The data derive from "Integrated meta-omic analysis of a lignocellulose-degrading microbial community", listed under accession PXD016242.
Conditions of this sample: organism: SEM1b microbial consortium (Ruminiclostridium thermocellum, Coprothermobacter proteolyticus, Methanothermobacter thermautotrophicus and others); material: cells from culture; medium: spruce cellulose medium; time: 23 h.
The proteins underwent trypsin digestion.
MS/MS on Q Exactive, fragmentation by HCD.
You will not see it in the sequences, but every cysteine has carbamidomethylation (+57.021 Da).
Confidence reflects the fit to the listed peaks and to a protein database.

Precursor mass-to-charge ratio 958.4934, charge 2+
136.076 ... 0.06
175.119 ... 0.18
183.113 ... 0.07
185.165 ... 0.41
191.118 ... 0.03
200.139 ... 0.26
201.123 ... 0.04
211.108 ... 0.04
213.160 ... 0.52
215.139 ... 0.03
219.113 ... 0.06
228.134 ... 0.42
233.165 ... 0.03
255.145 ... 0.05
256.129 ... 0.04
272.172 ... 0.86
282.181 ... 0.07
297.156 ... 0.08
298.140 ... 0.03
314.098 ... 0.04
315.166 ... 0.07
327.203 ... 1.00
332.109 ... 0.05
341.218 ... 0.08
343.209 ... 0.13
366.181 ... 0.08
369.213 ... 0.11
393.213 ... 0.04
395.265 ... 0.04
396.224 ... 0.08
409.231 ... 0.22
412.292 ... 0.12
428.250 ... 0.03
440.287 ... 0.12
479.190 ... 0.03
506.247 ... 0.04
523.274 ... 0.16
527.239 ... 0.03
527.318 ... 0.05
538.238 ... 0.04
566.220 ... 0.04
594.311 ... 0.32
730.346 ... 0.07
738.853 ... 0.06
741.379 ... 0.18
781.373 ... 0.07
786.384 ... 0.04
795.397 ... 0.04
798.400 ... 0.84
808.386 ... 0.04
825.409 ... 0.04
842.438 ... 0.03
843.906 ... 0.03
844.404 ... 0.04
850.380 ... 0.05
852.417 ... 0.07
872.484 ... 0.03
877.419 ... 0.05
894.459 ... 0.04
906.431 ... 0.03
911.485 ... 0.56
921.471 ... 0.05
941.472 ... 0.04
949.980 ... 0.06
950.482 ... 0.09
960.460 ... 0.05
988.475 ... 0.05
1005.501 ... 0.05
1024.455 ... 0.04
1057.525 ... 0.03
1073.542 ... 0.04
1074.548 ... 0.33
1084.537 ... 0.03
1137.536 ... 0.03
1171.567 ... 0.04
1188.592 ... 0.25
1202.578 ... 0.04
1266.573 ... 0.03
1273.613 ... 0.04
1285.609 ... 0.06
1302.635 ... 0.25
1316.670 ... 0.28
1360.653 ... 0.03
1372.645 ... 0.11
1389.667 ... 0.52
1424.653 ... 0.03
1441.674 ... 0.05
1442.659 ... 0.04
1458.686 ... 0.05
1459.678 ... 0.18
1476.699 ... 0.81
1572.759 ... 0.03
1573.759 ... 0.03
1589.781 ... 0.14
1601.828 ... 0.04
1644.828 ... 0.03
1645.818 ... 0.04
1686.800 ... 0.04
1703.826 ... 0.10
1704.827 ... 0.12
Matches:
- VLNLSSNNYLGFANHPR	75%
- VINLSSNNYLGFANHPR	20%
The sequence fits with Ile and with Leu.
Peak assignments for the first candidate: 175.119 y1 +R | 272.172 y2 +P | 409.231 y3 +H | 523.274 y4 +N | 594.311 y5 +A | 741.379 y6 +F | 798.400 y7 +G | 911.485 y8 +L | 1074.548 y9 +Y | 1188.592 y10 +N | 1302.635 y11 +N | 1389.667 y12 +S | 1476.699 y13 +S | 738.853 y13(2+) | 1589.781 y14 +L | 795.397 y14(2+) | 1703.826 y15 +N | 852.417 y15(2+) | 213.160 b2 +VL | 327.203 b3 +N | 440.287 b4 +L | 527.318 b5 +S | 842.438 b8 +SNN | 1005.501 b9 +Y | 1644.828 b15 | 255.145 y2-NH3 | 506.247 y4-NH3 | 781.373 y7-NH3 | 894.459 y8-NH3 | 1057.525 y9-NH3 | 1171.567 y10-NH3 | 1285.609 y11-NH3 | 1372.645 y12-NH3 | 1458.686 y13-H2O | 1459.678 y13-NH3 | 730.346 y13-NH3(2+) | 1572.759 y14-NH3 | 786.384 y14-H2O(2+) | 1686.800 y15-NH3 | 843.906 y15-NH3(2+) | 825.409 b8-NH3 | 988.475 b9-NH3 | 185.165 a2 | 412.292 a4 | 949.980 p-NH3(2+) | 183.113 int LS-H2O | 191.118 int FA-CO | 200.139 int LN-CO | 201.123 int LS | 219.113 int FA | 228.134 int LN | 297.156 int NLS-H2O | 315.166 int NLS | 341.218 int LNL | 428.250 int LNLS | 479.190 int SNNY | 136.076 imm(Y) | 844.404 y15-NH3(2+) 13C | 950.482 p-NH3(2+) 13C | 1573.759 y14-NH3 13C | 1645.818 b15 13C | 1704.827 y15 13C